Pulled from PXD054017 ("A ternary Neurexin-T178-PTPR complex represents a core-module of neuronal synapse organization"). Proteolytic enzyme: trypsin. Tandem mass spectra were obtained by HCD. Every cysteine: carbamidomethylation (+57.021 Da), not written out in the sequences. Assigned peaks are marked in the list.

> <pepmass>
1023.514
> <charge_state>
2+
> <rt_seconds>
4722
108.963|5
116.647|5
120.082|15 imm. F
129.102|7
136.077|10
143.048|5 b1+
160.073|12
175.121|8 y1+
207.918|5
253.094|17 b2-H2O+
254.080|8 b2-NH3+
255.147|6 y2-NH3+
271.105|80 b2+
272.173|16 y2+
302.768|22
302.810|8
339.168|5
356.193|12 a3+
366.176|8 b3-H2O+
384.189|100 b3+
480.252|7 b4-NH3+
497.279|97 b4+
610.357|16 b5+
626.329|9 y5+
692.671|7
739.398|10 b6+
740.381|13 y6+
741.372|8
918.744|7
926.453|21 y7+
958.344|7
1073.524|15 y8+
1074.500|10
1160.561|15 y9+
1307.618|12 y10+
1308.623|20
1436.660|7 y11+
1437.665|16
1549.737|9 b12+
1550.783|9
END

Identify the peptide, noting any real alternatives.
[Formyl]-NQLLLEFSFWNEPQPR [90%]

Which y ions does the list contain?
y1, y2, y5, y6, y7, y8, y9, y10 and y11.

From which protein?
Protein NipSnap homolog 1 (Nipsnap1, O55125, Mus musculus), residues 164 to 179 (not unique: other genes encoding it, 1).

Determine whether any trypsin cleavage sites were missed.
The peptide contains none.

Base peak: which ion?
It is b3+ at m/z 384.189: the first 3 residues (NQL), charge 1+.